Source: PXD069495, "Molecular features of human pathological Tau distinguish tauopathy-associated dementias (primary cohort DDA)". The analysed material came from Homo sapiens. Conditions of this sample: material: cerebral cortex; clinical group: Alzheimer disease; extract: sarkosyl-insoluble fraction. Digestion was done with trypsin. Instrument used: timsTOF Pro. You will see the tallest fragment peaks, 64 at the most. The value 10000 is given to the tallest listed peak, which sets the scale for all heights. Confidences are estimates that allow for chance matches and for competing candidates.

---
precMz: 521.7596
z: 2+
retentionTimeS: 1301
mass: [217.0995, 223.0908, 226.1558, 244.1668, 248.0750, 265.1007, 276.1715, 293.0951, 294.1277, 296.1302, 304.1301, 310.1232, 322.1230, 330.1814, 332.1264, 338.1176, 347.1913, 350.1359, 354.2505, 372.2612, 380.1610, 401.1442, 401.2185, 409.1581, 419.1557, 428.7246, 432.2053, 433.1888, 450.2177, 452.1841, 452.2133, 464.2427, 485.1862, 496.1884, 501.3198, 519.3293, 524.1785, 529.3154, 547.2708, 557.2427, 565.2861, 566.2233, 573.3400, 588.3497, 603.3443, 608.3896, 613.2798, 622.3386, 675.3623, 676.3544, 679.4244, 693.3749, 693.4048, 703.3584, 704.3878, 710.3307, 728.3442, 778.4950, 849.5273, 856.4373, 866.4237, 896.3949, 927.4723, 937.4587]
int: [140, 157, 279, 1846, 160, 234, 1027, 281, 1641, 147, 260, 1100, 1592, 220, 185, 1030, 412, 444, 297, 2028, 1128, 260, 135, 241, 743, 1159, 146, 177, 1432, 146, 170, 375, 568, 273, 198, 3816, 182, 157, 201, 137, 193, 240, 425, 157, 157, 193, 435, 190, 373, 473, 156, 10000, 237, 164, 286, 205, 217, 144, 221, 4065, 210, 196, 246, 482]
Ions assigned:
| m/z | ion |
|---|---|
| 244.17 | y2 +PK |
| 372.26 | y3 +K |
| 519.33 | y4 +F |
| 693.37 | y5 +C[Propionamide] |
| 347.19 | y5 2+ |
| 856.44 | y6 +Y |
| 428.72 | y6 2+ |
| 927.47 | y7 +A |
| 464.24 | y7 2+ |
| 350.14 | b3 +DAY |
| 524.18 | b4 +C[Propionamide] |
| 896.39 | b7 +FKP |
| 226.16 | y2-H2O |
| 354.25 | y3-H2O |
| 501.32 | y4-H2O |
| 676.35 | y5-NH3 |
| 332.13 | b3-H2O |
| 496.19 | a4 |
| 276.17 | int FK |
| 294.13 | int C[Propionamide]F-CO |
| 310.12 | int YC[Propionamide]-CO |
| 322.12 | int C[Propionamide]F |
| 338.12 | int YC[Propionamide] |
| 450.22 | int C[Propionamide]FK |
| 485.19 | int YC[Propionamide]F |
| 547.27 | int C[Propionamide]FKP |
| 613.28 | int YC[Propionamide]FK |
Suggested sequence: DAYC[Propionamide]FKPK (0.99)
Modifications: propionamide on C4
Molecular formula: C48H71N11O13S
Calculated monoisotopic mass: 1041.4954 Da
Precursor mass error: +8.9 ppm
Termini: one end was not made by the enzyme
Order not shown by the fragments: none